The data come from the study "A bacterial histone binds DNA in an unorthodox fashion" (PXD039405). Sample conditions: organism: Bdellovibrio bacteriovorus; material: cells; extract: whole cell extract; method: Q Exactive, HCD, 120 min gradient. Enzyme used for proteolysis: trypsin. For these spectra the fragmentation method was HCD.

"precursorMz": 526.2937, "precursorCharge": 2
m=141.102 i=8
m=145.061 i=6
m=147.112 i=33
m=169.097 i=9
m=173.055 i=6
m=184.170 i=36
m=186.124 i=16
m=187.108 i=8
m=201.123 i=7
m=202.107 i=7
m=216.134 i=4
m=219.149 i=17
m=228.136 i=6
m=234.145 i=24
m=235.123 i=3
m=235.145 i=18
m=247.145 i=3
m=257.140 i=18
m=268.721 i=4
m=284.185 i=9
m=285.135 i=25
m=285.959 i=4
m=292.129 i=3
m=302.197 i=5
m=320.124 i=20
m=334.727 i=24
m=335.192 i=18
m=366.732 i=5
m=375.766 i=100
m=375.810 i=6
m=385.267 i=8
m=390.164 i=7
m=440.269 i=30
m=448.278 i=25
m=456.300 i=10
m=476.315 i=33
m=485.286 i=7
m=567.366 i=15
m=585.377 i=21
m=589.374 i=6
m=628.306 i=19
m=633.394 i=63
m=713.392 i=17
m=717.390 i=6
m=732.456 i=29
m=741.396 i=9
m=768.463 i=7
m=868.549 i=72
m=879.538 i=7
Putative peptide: GDFVK[Carbamidomethyl]ITSK
Estimated confidence: high
Explained intensity: 33% | Bond coverage: 7 of 8 | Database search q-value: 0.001 | Protein: Large ribosomal subunit protein uL3 (rplC, Q6MJ15) | Residues: 119-127 | Species: Bdellovibrio bacteriovorus | Precursor neutral mass: 1050.573 Da | Order not shown by the fragments: G1-D2
Matched peaks: a2 145.061 | y1 147.112 | b2 173.055 | y2-H2O 216.134 | y2 234.145 | a3 292.129 | b3 320.124 | y3 335.192 | y6^2 366.732 | y7^2 440.269 | y4 448.278 | y5 633.394 | b6 717.390 | y6 732.456 | y7 879.538